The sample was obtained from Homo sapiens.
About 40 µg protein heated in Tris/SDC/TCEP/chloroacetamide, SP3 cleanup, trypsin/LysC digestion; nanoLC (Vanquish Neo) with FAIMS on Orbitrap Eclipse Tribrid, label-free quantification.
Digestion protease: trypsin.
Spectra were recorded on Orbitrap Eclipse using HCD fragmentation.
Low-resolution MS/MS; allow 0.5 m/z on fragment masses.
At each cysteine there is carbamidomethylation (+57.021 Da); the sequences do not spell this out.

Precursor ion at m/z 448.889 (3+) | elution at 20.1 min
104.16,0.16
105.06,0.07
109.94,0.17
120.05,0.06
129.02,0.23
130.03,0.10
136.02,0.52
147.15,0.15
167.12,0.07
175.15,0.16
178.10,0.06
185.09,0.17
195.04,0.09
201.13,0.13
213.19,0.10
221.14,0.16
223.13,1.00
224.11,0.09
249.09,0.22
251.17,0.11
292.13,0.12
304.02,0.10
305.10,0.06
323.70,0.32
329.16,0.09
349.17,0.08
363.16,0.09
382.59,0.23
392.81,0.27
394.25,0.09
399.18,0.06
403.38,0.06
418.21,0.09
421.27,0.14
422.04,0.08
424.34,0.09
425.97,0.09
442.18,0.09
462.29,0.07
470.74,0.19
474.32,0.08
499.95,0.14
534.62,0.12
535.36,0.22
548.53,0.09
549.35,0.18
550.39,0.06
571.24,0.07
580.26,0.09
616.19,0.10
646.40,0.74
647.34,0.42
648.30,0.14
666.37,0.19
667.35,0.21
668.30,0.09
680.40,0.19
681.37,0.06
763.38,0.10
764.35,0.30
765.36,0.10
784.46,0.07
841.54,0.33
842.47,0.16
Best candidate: IYGAVGHVDEER [99%]
Elemental formula: C58H89N17O20 | Calculated monoisotopic mass: 1343.6470 Da | Explained intensity: 22% | Observed mass: 1343.645 Da
Ions assigned: 109.94 (imm. H), 136.02 (imm. Y), 175.15 (y1+), 304.02 (y2+), 392.81 (y6++), 399.18 (b8++), 421.27 (y7++), 470.74 (y8++), 616.19 (y11++), 784.46 (y6+), 841.54 (y7+), 842.47 (y7+ isotope)